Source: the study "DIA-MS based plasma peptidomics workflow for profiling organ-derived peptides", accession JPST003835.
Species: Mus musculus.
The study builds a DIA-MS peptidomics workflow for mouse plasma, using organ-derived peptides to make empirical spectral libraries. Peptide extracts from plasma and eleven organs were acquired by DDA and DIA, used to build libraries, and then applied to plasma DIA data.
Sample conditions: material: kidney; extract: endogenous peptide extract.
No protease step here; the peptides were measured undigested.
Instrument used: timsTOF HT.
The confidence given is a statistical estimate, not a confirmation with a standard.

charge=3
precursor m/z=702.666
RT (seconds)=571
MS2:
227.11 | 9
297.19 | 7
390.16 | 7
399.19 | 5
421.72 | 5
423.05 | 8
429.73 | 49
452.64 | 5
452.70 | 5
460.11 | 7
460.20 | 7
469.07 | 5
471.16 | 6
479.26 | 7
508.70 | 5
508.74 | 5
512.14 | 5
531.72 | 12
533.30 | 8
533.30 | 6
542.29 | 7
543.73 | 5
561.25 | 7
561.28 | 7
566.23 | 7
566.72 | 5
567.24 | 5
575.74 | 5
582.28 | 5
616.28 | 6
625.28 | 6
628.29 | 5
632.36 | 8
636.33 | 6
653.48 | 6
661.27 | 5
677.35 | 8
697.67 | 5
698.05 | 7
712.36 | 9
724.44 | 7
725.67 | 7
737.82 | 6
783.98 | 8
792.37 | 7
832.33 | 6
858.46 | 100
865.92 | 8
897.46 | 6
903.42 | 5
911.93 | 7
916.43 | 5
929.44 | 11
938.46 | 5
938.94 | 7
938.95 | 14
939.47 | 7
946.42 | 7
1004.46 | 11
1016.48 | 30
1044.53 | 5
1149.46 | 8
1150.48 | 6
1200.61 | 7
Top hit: VMEEKESNDSVPEVKEEK
Est. probability: 0.90
Molecular formula: C87H144N22O36S; Calculated monoisotopic mass: 2104.9834 Da; Backbone bonds with an ion: 6 of 17; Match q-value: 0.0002; Measured neutral mass: 2104.976 Da; Residues whose order the peaks leave open: V1-M2, E3-D9, P12-E13, K15-K18
Peaks accounted for: 399.19 [internal DSVP], 429.73 [y(7)^2], 479.26 [y(8)^2], 531.72 [b(9)^2], 533.30 [y(4)], 566.23 [b(10)-H2O^2], 566.72 [b(10)-NH3^2], 632.36 [y(5)], 737.82 [b(13)^2], 858.46 [y(7)], 929.44 [y(16)-H2O^2], 938.46 [y(16)^2], 1149.46 [b(10)]